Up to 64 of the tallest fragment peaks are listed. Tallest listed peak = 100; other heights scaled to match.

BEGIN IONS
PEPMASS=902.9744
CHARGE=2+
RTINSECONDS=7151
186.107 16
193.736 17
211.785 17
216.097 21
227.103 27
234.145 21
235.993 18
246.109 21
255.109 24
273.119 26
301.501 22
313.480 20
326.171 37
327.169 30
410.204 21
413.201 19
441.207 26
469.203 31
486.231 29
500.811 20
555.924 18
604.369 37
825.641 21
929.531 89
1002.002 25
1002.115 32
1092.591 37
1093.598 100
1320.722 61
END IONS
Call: NGTNVNIYPEVSGTVLK, probability 0.90
Mods: none
Calculated mass: 1803.9367 Da
Explained intensity: 40%
Bonds covered: 5 of 16
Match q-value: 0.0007
Source protein: ABC-type export system, membrane fusion protein (CT0553, Q8KEX9)
Protein positions: 58-74
Taxon: Chlorobaculum tepidum
Measured neutral mass: 1803.934 Da
Matched peaks: 604.369 [y6], 929.531 [y9], 1092.591 [y10], 273.119 [b3], 486.231 [b5], 255.109 [b3-H2O], 469.203 [b5-NH3], 246.109 [int SGT], 326.171 [int PEV], 413.201 [int PEVS]

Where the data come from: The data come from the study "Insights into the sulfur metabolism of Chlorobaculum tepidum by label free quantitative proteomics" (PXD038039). Origin (species): Chlorobaculum tepidum TLS. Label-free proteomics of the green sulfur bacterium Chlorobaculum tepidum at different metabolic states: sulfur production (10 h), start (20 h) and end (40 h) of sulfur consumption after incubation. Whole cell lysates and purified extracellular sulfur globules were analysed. Experimental condition: material: whole cell lysate; time: 40 hours post incubation. Enzyme: trypsin. Fragmentation was carried out by HCD.